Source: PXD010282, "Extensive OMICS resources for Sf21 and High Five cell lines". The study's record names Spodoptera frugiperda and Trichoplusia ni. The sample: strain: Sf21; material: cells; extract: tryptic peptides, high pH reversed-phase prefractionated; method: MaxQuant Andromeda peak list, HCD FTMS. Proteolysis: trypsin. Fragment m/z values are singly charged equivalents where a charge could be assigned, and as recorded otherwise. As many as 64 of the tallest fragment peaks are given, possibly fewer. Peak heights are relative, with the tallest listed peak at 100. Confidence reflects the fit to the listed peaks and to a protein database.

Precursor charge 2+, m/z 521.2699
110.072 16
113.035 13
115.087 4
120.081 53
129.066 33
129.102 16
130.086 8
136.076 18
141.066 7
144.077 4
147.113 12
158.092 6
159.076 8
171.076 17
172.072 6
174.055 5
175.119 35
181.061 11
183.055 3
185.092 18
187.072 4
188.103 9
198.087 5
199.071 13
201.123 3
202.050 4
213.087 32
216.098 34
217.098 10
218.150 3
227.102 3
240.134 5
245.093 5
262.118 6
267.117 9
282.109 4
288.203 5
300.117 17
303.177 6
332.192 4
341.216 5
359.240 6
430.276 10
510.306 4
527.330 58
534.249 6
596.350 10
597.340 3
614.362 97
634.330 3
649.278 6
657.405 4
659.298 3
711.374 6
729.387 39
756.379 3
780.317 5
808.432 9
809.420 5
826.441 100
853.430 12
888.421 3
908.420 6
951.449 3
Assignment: TNPDSPAALR
Assignment confidence: 99%
Next best: n/a
Elemental formula: C43H72N14O16; Precursor error: +0.2 ppm; Explained intensity: 60%; Bonds covered: 8 of 9; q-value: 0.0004; Measured neutral mass: 1040.525 Da
Annotation:
826.441 y8
614.362 y6
527.330 y5
729.387 y7
175.119 y1
216.098 b2
213.087 PD internal
185.092 SP internal
300.117 PDS internal
199.071 b2-NH3
430.276 y4
596.350 y6-H2O
808.432 y8-H2O
188.103 a2
359.240 y3
711.374 y7-H2O
158.092 y1-NH3
198.087 b2-H2O
288.203 y2
240.134 PAA internal
809.420 y8-NH3
282.109 PDS-H2O internal
510.306 y5-NH3
597.340 y6-NH3